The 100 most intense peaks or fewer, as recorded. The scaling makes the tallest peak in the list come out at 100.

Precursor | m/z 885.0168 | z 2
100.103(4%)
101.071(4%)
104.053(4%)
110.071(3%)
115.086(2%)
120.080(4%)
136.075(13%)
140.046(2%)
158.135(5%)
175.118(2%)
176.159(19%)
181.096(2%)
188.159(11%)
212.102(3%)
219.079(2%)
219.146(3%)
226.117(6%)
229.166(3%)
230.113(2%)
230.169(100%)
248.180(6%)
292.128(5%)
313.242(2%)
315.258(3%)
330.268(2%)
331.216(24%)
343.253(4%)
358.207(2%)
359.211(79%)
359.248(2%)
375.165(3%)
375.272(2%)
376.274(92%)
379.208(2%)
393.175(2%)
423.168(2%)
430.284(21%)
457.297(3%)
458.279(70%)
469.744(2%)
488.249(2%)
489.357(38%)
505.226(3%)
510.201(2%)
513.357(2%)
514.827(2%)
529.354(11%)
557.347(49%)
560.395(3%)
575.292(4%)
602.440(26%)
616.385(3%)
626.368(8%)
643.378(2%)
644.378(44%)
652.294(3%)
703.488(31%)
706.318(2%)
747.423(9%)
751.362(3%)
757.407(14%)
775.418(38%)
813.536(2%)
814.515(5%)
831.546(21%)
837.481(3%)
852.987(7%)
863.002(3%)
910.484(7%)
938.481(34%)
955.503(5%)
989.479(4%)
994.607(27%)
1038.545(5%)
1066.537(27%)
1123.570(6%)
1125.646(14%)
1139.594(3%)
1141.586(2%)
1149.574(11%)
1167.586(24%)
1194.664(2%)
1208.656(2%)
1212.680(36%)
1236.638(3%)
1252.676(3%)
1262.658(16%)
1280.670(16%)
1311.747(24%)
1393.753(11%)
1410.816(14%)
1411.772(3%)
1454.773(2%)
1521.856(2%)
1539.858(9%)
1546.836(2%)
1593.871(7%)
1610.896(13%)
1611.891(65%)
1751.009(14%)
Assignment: (tmt)-EVVSMYQTLIK(tmt) [0.99]
Share of listed intensity explained: 79%
Cleavages seen: 10 of 10
Protein match: 26S proteasome non-ATPase regulatory subunit 8 (NEMVEDRAFT_v1g190193, A7SIL7)
Location: 8-18
Species: Nematostella vectensis
Neutral mass: 1768.019 Da
Order not shown by the fragments: none
Fragment assignments:
- y1, 376.27
- y2, 489.36
- y3, 602.44
- y4, 703.49
- y5, 831.55
- y6, 994.61
- y7, 1125.65
- y8, 1212.68
- y9, 1311.75
- y10, 1410.82
- b1, 359.21
- b2, 458.28
- b3, 557.35
- b4, 644.38
- b5, 775.42
- b6, 938.48
- b7, 1066.54
- b8, 1167.59
- b9, 1280.67
- b10, 1393.75
- y1-NH3, 359.25
- y5-H2O, 813.54
- y5-NH3, 814.52
- y8-H2O, 1194.66
- b4-H2O, 626.37
- b5-H2O, 757.41
- b8-H2O, 1149.57
- b9-H2O, 1262.66
- a1, 331.22
- a2, 430.28
- a3, 529.35
- a4, 616.39
- a5, 747.42
- a6, 910.48
- a7, 1038.55
- a8, 1139.59
- a9, 1252.68
- int(QT-H2O), 212.10
- int(SM), 219.08
- int(QT), 230.11
- int(YQ), 292.13
- int(YQT-H2O), 375.17
- int(YQT), 393.18
- int(MYQ), 423.17
- int(SMYQ), 510.20
- imm Q, 101.07
- imm M, 104.05
- imm Y, 136.08
- cleaved tag, 230.17

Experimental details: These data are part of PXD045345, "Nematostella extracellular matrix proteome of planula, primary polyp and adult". Origin (species): Nematostella vectensis. Protein cleavage by trypsin. Data acquired on Q Exactive.